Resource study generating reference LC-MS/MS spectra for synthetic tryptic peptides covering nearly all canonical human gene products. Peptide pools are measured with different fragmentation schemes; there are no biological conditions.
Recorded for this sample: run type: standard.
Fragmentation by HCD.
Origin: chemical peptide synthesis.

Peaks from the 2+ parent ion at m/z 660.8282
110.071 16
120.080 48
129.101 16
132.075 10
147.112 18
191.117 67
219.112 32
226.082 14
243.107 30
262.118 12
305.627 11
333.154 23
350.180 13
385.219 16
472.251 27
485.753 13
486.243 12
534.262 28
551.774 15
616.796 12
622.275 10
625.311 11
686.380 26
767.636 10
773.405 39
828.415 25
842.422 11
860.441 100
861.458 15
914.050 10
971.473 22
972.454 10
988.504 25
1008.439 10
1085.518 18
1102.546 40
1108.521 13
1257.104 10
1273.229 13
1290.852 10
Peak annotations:
mz,ion
110.071,H immonium
120.080,F immonium
129.101,y1-H2O
147.112,y1
191.117,a2
219.112,b2
243.107,internal NQ
262.118,internal FN
333.154,b3
385.219,y3
472.251,y4
485.753,y9-H2O^2+
486.243,y9-NH3^2+
551.774,y10^2+
616.796,y11-NH3^2+
625.311,y11^2+
686.380,y6
773.405,y7
842.422,y8-H2O
860.441,y8
971.473,y9-NH3
988.504,y9
1085.518,y10-NH3
1102.546,y10
Peptide: AFNQSSTLSTHK [99%]
Precursor error: -3.9 ppm; Matched intensity: 75%; Backbone bonds with an ion: 9 of 11; Neutral mass: 1319.642 Da